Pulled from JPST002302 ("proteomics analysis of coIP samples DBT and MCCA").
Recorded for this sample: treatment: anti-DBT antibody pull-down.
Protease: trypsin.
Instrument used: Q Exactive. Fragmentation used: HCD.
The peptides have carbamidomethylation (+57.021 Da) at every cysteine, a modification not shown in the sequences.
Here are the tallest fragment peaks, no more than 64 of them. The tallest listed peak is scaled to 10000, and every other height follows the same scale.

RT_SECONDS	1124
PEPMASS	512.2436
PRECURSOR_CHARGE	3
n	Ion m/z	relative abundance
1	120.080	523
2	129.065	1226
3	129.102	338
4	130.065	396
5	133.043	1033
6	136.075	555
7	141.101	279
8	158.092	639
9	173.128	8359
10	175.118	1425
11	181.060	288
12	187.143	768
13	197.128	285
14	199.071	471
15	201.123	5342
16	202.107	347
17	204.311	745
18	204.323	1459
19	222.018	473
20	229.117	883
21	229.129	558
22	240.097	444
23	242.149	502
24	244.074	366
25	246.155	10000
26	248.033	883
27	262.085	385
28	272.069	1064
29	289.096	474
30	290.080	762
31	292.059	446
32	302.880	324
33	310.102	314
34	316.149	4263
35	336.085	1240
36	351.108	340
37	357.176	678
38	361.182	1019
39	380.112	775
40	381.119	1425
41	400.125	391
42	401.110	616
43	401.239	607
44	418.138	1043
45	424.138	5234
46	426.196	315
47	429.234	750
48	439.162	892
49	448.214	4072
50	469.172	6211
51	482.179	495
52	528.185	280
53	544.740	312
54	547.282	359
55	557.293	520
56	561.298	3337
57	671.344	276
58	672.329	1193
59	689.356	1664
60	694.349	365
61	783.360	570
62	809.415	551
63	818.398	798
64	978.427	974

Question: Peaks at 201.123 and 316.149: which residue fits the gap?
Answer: A difference of 115.026 is observed; it matches aspartate (D), residue mass 115.027.

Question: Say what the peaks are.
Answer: 175.12 y1, 246.16 y2, 361.18 y3, 448.21 y4, 561.30 y5, 689.36 y6, 818.40 y7, 978.43 y8, 201.12 b2, 316.15 b3, 429.23 b4, 557.29 b5, 158.09 y1-NH3, 229.13 y2-NH3, 671.34 y6-H2O, 672.33 y6-NH3, 544.74 y9-H2O(2+), 173.13 a2, 401.24 a4, 229.12 internal-LD, 242.15 internal-IQ, 262.09 internal-CE-CO, 272.07 internal-CE-H2O, 289.10 internal-QC, 290.08 internal-CE, 357.18 internal-DIQ, 400.13 internal-QCE-H2O, 418.14 internal-QCE, 133.04 imm. C(cam)

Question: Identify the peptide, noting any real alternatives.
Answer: SLDIQCEQLSDAR, probability 99%

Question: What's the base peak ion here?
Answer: It is y2 at m/z 246.155: the last 2 residues (AR), charge 1+.

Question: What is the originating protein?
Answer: Ribonuclease inhibitor (Rnh1, Q91VI7), residues 2 to 14.